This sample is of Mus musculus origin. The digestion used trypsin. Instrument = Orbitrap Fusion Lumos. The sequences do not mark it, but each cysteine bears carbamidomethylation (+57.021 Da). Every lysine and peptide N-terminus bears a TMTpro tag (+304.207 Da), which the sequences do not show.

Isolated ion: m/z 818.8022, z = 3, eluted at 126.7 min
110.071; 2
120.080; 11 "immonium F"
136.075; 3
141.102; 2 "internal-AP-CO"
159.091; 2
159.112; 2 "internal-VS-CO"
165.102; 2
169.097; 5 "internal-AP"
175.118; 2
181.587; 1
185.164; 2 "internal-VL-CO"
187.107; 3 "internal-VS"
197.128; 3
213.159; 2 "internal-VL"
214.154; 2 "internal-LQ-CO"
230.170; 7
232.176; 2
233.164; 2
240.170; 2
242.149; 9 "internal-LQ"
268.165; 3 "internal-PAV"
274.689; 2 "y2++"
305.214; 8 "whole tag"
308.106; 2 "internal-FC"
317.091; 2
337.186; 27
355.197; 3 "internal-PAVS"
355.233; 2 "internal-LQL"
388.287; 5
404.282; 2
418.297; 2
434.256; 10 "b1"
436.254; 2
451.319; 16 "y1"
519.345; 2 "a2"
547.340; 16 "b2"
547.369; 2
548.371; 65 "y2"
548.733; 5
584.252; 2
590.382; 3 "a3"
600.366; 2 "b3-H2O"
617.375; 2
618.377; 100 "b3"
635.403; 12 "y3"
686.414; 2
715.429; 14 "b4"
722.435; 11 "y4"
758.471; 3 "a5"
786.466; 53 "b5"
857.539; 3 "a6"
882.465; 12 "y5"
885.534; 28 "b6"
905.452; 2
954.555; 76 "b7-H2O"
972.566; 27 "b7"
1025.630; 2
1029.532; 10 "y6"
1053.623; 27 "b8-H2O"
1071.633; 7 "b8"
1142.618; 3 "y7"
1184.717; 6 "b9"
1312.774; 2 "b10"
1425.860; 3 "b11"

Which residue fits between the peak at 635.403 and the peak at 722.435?
Peak-to-peak difference 87.032; matches serine (S), residue mass 87.032.

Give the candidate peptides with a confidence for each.
ELAPAVSVLQLFCSSPK
Chance of being right: 0.99
Alternative assignments: none